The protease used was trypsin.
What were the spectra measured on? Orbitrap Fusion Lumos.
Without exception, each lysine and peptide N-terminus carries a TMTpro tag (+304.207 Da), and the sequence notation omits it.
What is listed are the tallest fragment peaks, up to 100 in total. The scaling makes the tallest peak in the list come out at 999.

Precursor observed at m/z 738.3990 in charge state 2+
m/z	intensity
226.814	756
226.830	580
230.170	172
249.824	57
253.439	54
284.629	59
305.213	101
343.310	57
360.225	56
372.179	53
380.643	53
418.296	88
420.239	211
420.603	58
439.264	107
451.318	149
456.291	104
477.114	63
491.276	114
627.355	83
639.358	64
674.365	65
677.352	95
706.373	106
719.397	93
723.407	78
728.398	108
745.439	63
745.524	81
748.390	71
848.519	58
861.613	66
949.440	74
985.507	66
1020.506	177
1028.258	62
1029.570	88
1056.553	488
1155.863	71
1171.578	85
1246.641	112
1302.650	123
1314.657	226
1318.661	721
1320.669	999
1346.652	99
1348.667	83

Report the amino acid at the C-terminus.
It is arginine (R).

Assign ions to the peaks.
1056.553 y10; 420.239 b1; 1020.506 b7; 491.276 b2; 728.398 y7; 439.264 y4-NH3; 456.291 y4; 305.213 cleaved tag; 677.352 b3; 627.355 y6; 748.390 b4; 985.507 y9

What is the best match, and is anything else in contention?
1. DAWATGNPALR (prob. 99%)

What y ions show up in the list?
y4, y6, y7, y9 and y10.

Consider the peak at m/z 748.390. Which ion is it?
Ion b4 is the peak at m/z 748.390: the first 4 residues (DAWA), charge 1+.

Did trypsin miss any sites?
Missed sites: 0.